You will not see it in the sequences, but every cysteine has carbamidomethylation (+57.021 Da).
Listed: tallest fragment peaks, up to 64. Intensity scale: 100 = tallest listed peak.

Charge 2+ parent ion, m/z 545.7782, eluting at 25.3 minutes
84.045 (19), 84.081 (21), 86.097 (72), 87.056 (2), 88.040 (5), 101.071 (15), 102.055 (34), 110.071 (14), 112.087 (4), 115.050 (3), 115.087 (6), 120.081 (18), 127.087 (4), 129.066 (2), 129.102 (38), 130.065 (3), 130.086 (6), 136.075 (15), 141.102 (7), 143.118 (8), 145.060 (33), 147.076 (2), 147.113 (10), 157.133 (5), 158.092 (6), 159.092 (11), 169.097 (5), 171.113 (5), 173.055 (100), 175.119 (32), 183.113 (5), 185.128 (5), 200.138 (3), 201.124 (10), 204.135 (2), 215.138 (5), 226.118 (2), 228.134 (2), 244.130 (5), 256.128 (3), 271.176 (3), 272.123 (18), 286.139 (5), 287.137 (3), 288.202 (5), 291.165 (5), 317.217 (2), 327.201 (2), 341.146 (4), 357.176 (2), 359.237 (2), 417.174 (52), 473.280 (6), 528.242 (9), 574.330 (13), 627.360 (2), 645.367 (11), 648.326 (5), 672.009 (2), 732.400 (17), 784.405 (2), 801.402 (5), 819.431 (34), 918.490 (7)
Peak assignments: y1 (175.119); y2 (288.202); y3 (359.237); y4 (473.280); y5 (574.330); y6 (645.367); y7 (732.400); y8 (819.431); y9 (918.490); b1 (173.055); b2 (272.123); y1-NH3 (158.092); y2-NH3 (271.176); y6-H2O (627.360); b3-H2O (341.146); a1 (145.060); a2 (244.130); int(AL-CO) (157.133); int(AL) (185.128); imm(E-H2O) (84.045); imm(L/I) (86.097); imm(N) (87.056); imm(E) (102.055); imm(R-NH3) (112.087)
Possible peptides: {"[Carbamyl]-EVSSATNALR": "very high"}
PTMs: carbamylation on the N-terminus; Calculated mass: 1089.5415 Da; Backbone bonds with an ion: 9 of 9; Measured neutral mass: 1089.542 Da

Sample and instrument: The specimen is from Homo sapiens. Conditions of this sample: material: lung tissue; clinical group: lung squamous cell carcinoma tumor; method: label-free LC-MS/MS, Q Exactive, basic reversed-phase fractionation; fraction: bRPLC fraction 03. Proteolysis was carried out with trypsin. Spectra were acquired by HCD fragmentation.